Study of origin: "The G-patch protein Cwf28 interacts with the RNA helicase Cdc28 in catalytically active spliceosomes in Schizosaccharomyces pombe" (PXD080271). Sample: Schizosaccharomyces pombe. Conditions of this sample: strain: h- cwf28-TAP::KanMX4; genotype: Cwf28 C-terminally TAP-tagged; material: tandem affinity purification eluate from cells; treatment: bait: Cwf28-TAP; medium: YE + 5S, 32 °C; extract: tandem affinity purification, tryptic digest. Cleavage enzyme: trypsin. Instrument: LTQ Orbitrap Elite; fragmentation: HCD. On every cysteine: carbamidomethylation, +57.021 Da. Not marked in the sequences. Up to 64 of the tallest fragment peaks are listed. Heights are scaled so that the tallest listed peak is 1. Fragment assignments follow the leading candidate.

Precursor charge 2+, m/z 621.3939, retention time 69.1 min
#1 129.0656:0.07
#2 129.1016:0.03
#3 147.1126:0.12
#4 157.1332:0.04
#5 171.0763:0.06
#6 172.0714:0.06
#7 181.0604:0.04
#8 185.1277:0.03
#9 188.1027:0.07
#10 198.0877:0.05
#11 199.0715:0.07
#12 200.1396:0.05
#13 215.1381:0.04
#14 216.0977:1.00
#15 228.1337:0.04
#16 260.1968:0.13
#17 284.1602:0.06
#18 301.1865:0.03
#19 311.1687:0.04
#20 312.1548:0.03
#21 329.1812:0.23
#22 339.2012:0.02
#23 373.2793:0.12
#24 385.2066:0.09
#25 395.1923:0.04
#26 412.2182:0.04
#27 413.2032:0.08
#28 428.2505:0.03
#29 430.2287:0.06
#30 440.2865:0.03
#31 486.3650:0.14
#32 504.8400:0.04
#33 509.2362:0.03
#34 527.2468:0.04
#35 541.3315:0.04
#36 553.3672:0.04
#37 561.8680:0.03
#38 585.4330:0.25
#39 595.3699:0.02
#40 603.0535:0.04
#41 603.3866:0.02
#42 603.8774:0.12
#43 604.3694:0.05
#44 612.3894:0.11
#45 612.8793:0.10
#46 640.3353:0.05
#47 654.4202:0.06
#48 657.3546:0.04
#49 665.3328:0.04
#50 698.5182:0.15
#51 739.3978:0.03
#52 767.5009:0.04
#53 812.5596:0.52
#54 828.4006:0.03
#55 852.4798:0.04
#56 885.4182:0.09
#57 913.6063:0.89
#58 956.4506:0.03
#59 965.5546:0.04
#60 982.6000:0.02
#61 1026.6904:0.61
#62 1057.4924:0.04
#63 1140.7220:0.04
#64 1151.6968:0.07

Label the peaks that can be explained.
y1-H2O 129.1016, y1 147.1126, a2 188.1027, b2-H2O 198.0877, b2-NH3 199.0715, int. NL-CO 200.1396, int. LT 215.1381, b2 216.0977, int. NL 228.1337, y2 260.1968, a3 301.1865, b3-H2O 311.1687, b3-NH3 312.1548, b3 329.1812, y3 373.2793, b4-H2O 412.2182, b4-NH3 413.2032, int. TNIV 428.2505, b4 430.2287, int. NIVL 440.2865, y4 486.3650, y9-H2O 2+ 504.8400, b5-NH3 527.2468, y10-H2O 2+ 561.8680, y5 585.4330, parent-H2O 2+ 612.3894, parent-NH3 2+ 612.8793, b6-NH3 640.3353, b6 657.3546, y6 698.5182, b7-NH3 739.3978, y7 812.5596, b8-NH3 852.4798, y8 913.6063, b9 982.6000, y9 1026.6904

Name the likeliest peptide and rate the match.
TNLTNIVLLLK [99%]

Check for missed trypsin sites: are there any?
Zero.